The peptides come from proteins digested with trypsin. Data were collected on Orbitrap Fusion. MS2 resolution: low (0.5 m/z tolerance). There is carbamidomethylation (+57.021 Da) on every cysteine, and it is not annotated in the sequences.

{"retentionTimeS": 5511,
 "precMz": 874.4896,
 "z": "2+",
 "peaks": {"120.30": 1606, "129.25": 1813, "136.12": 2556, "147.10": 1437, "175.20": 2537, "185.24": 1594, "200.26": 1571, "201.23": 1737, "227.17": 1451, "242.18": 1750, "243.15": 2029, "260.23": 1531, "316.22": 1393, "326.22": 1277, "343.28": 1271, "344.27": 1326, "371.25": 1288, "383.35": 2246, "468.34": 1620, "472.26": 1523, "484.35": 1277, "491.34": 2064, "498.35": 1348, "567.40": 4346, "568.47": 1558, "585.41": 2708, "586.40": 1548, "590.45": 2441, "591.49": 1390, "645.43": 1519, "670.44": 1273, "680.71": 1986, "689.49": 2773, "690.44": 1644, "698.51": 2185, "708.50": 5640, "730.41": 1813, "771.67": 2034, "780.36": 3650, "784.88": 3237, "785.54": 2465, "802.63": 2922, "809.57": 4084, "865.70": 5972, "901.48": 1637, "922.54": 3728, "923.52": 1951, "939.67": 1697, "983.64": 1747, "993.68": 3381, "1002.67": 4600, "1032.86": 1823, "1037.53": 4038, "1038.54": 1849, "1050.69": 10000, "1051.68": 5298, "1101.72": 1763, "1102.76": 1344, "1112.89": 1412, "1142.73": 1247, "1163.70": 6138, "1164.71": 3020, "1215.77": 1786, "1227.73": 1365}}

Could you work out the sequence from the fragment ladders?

The precursor m/z of 874.4896 at charge 2+ translates to a neutral mass of 1746.965 Da.

y ions read from the C-terminal end; the starting point is water plus a proton (19.018):
y1 175.20: +156.18 = R
y3 383.35: +208.15 = perhaps A + H (order unknown)
y4 498.35: +115.00 = D
y6 708.50: +210.15 = perhaps L/I + P (order unknown)
y7 809.57: +101.07 = T
y8 922.54: +112.97 = L/I
y9 993.68: +71.14 = A
y10 1050.69: +57.01 = G
y11 1163.70: +113.01 = L/I
From the final y ion to the full peptide (MH+): 584.27 = unidentified residues

b series, read from the N-terminus, starting from a proton (1.007):
b? 129.25: +128.24 = perhaps K/Q, or A + G (order unknown)
b? 242.18: +112.93 = L/I
b? 371.25: +129.07 = E
b? 472.26: +101.01 = T
b? 585.41: +113.15 = L/I
b? 698.51: +113.10 = L/I
b? 939.67: +241.16 = perhaps K/Q + L/I (order unknown)

From these steps alone: [128.24 Da]LETLLGALT[210.15 Da]D[208.15 Da]R. L stands for leucine or isoleucine, which have the same mass.

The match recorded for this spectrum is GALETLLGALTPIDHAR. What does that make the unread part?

The gap of 128.24 is GA, calculated 128.059.
The gap of 210.15 is PI, calculated 210.137.
The gap of 208.15 is HA, calculated 208.096.
The whole peptide comes to 1746.963 Da, against 1746.965 measured.

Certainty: 99%
Labelled peaks:
* 175.20 = y_1
* 383.35 = y_3
* 498.35 = y_4
* 708.50 = y_6
* 809.57 = y_7
* 922.54 = y_8
* 993.68 = y_9
* 1050.69 = y_10
* 1163.70 = y_11
* 689.49 = y_13^2+
* 129.25 = b_2
* 242.18 = b_3
* 371.25 = b_4
* 472.26 = b_5
* 585.41 = b_6
* 698.51 = b_7
* 939.67 = b_10
* 567.40 = b_6-H2O
* 343.28 = a_4
* 670.44 = a_7
* 865.70 = prec-H2O^2+
* 568.47 = b_6-H2O 13C
* 923.52 = y_8 13C
* 1051.68 = y_10 13C
* 1164.71 = y_11 13C